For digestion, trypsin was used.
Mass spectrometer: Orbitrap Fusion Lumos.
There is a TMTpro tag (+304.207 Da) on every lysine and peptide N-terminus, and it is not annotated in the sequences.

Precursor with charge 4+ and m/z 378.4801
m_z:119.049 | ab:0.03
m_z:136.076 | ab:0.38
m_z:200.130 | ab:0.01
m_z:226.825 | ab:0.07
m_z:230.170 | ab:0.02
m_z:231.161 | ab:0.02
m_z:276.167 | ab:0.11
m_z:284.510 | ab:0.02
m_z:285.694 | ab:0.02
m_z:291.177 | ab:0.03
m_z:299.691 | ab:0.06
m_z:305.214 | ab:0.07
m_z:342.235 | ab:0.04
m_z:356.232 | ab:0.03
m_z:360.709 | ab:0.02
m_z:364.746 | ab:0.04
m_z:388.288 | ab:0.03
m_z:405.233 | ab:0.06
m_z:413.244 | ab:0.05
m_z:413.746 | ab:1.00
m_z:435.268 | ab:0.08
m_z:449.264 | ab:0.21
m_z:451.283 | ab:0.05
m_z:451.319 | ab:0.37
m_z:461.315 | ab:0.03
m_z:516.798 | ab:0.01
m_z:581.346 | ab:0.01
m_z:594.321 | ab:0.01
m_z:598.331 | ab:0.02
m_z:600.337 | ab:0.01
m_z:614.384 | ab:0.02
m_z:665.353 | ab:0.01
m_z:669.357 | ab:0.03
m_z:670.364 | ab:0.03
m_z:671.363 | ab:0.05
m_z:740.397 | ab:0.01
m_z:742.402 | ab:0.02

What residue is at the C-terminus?
The residue is lysine (K).

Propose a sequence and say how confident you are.
1. RHIDAYK (prob. 0.99)

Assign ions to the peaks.
136.076 (imm. Y); 200.130 (b2^3+); 231.161 (b1^2+); 276.167 (b4^3+); 291.177 (b2-17^2+); 299.691 (b2^2+); 305.214 (intact tag); 356.232 (b3^2+); 405.233 (b4-17^2+); 413.746 (b4^2+); 449.264 (b5^2+); 451.319 (y1); 461.315 (b1); 516.798 (y6-18^2+); 581.346 (b2-17); 614.384 (y2)

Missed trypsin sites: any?
1 found, after R1.

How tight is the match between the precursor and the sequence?
The calculated m/z is 378.4801, so the error is 0.0 ppm.

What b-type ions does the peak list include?
b1, b2, b3, b4 and b5.

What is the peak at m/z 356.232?
The ion b3^2+ gives the peak at m/z 356.232; it corresponds to the first 3 residues (RHI), charge 2+.